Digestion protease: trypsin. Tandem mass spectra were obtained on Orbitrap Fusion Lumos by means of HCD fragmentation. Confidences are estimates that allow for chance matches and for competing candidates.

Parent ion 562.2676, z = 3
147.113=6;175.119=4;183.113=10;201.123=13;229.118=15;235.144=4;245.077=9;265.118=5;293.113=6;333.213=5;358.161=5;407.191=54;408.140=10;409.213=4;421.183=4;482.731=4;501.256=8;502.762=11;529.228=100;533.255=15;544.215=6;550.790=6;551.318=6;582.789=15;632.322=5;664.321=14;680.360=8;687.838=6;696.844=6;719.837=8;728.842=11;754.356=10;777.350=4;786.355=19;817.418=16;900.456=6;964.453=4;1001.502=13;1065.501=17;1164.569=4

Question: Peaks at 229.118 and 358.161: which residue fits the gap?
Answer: gap=129.043; residue=glutamate (E); residue mass=129.043

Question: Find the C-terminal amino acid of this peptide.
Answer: Lysine, written K.

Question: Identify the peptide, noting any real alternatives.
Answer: LDEYVTM[Oxidation]HEAFSVK
Match probability: 99%

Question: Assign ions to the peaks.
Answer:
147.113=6 [y1];175.119=4 [none];183.113=10 [none];201.123=13 [a2];229.118=15 [b2];235.144=4 [none];245.077=9 [int(DE)];265.118=5 [int(EY-CO)];293.113=6 [int(EY)];333.213=5 [y3];358.161=5 [b3];407.191=54 [none];408.140=10 [int(DEY)];409.213=4 [y7++];421.183=4 [none];482.731=4 [y8++];501.256=8 [y9-CH4SO++];502.762=11 [none];529.228=100 [none];533.255=15 [y9++];544.215=6 [none];550.790=6 [y10-CH4SO++];551.318=6 [y5];582.789=15 [y10++];632.322=5 [y11-CH4SO++];664.321=14 [y11++];680.360=8 [y6];687.838=6 [none];696.844=6 [y12-CH4SO++];719.837=8 [y12-H2O++];728.842=11 [y12++];754.356=10 [y13-CH4SO++];777.350=4 [y13-H2O++];786.355=19 [y13++];817.418=16 [y7];900.456=6 [y8-CH4SO];964.453=4 [y8];1001.502=13 [y9-CH4SO];1065.501=17 [y9];1164.569=4 [y10]